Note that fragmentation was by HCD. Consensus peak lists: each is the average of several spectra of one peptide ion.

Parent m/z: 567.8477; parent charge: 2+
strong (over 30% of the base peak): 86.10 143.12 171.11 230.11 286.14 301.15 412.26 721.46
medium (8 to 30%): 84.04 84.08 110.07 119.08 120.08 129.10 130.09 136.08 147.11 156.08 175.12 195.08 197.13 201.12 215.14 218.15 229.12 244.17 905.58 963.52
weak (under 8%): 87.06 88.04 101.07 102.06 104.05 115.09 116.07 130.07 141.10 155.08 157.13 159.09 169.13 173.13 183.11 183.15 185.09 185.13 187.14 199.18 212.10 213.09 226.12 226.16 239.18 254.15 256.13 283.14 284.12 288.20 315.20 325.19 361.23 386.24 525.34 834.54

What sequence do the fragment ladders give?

Since the precursor at m/z 567.8477 has charge 2+, its neutral mass is 1133.681 Da.

y series from the C-terminal end, starting value H2O + H+ (19.018):
y1 147.11: +128.09 = K
y2 244.17: +97.06 = P
y3 315.20: +71.03 = A
y4 412.26: +97.06 = P
y5 525.34: +113.08 = L/I
y7 721.46: +196.12 = a mass that would fit P + V
y8 834.54: +113.08 = L/I
y9 905.58: +71.04 = A
From the last y ion up to MH+: 229.11 = a mass that would fit Q + T

Beginning at a proton (1.007), read the b ions from the N-terminus:
b2 230.11: +229.10 = a mass that would fit Q + T
b3 301.15: +71.04 = A

So far the sequence reads {229.10}AL{196.12}LPAPK, with masses in place of the unread parts. L = Leu or Ile.

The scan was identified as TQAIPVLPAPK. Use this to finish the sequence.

TQ weighs 229.106, for the gap of 229.10.
PV weighs 196.121, for the gap of 196.12.
Calculated mass 1133.681 Da; observed 1133.681 Da.

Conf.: 99%
Peak labels: 86.10 is imm. L/I | 301.15 is b(3) | 230.11 is b(2) | 721.46 is y(7) | 412.26 is y(4) | 244.17 is y(2) | 129.10 is y(1)-H2O | 147.11 is y(1) | 84.08 is imm. K-NH3 | 197.13 is internal PV | 130.09 is y(1)-NH3 | 905.58 is y(9) | 84.04 is imm. Q-NH3 | 169.13 is internal PV-CO | 157.13 is internal AI-CO | 525.34 is y(5) | 226.16 is y(2)-H2O | 101.07 is imm. Q | 284.12 is b(3)-NH3 | 212.10 is b(2)-H2O | 185.13 is internal AI | 834.54 is y(8) | 315.20 is y(3) | 283.14 is b(3)-H2O | 361.23 is y(7)^2+ | 213.09 is b(2)-NH3